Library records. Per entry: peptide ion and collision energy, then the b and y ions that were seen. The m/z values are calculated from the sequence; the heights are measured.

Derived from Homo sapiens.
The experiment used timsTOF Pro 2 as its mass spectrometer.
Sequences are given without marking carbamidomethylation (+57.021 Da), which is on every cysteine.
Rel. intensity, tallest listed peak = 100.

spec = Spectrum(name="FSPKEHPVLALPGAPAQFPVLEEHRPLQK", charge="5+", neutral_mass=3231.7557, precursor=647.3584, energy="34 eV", mass=[461.743,485.308,518.285,518.780,553.803,575.322,589.298,610.345,624.857,641.409,658.872,673.383,687.382,722.901,726.357,746.917,778.468,806.946,810.946,846.465,870.975,894.991,907.511,922.478,944.509,1035.562,1036.553,1106.599,1149.637,1219.683,1248.706,1345.759], height=[47,62,49,81,73,49,31,85,43,33,40,100,58,41,31,52,35,33,58,59,56,54,25,6,28,29,7,40,21,30,52,15], assignment=["b8++","y4","b9++","y8++","b10++","y9++","b5","b11++","y10++","y5","b12++","y11++","b13++","b14++","b6","y12++","y6","b16++","y13++","y14++","b17++","y15++","y7","b8","b18++","b9","y8","b10","y9","b11","y10","y11"])

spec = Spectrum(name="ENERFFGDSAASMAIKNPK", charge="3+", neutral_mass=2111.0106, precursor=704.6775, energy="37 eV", mass=[358.208,444.752,486.303,498.215,529.237,541.731,559.305,577.249,599.388,645.330,656.284,670.425,676.305,801.465,870.448,888.497,934.933,959.534,991.991,995.422,1082.454,1153.491,1224.528], height=[51,78,45,100,72,71,37,30,46,71,53,16,43,60,34,51,65,50,51,36,37,34,18], assignment=["y3","y8++","y4","b8++","b4","b9++","y11++","b10++","y5","y13++","b12++","y6","b5","y7","y16++","y8","b17++","y9","y18++","b8","b9","b10","b11"])

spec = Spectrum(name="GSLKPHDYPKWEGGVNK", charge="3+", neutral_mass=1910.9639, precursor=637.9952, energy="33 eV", mass=[459.246,507.772,620.352,655.338,715.347,735.378,763.873,789.389,826.415,898.442,917.484,1014.537,1123.589,1177.600,1292.627], height=[91,87,48,86,98,49,98,40,100,58,48,74,52,61,71], assignment=["y8++","y9++","b6","b11++","y12++","b7","y13++","y7","b15++","b8","y8","y9","b10","y10","y11"])

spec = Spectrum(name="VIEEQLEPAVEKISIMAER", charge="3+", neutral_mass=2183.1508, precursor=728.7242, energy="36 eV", mass=[342.202,471.245,506.239,588.326,619.323,623.845,672.371,706.355,712.388,736.893,793.435,819.439,841.430,857.464,921.985,947.534,986.506,1043.048,1076.577,1343.735,1472.778], height=[42,30,12,52,35,72,93,58,38,36,40,21,31,100,55,65,85,19,29,16,19], assignment=["b3","b4","y4","y10++","y5","y11++","y12++","y6","b6","y13++","y14++","y7","b7","y15++","y16++","y8","y17++","y18++","y9","y12","y13"])

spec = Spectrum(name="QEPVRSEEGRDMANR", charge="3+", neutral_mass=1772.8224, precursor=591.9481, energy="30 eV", mass=[410.198,474.719,491.239,582.757,584.789,606.266,642.302,743.341,758.868,800.363,826.405,955.448], height=[20,28,14,27,28,100,18,29,20,19,20,12], assignment=["y7++","y8++","y4","y10++","b10++","y5","b11++","b13++","y13++","b14++","b7","b8"])